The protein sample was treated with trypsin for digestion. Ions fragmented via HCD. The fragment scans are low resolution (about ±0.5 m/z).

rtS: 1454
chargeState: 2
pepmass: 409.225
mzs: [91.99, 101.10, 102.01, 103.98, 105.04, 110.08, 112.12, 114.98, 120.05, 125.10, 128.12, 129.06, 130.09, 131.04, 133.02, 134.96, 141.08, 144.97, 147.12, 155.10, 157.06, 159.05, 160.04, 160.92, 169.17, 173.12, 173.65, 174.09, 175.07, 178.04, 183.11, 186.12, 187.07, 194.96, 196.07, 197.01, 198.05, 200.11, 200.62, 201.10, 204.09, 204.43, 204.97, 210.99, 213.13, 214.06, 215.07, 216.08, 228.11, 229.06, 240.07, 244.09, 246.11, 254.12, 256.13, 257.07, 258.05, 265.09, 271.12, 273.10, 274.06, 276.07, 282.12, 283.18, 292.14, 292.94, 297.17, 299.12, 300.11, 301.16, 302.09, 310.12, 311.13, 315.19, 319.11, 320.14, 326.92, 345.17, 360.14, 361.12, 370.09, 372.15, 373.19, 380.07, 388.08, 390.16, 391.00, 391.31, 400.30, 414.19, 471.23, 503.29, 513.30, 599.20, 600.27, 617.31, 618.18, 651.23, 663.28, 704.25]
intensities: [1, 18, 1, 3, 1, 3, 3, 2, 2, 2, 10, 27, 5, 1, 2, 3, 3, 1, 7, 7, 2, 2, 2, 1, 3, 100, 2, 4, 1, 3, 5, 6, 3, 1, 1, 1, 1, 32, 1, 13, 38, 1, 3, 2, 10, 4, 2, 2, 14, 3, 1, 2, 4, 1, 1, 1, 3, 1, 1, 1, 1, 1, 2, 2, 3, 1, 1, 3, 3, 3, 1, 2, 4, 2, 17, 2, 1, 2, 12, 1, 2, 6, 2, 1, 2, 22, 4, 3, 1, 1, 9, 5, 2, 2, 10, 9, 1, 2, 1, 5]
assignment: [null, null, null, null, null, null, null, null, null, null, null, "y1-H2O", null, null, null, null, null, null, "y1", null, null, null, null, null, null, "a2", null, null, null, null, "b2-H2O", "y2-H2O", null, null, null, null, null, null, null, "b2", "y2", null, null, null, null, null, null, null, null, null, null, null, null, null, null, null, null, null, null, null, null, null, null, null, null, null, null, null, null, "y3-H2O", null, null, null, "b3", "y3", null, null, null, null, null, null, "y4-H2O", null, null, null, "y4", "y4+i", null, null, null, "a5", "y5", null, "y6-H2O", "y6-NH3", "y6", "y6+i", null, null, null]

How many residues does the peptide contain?
Length: 8 residues.

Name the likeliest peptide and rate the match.
TVNIADGK (0.99)

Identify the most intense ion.
That's a2 at m/z 173.12, in other words the first 2 residues (TV), charge 1+, minus CO.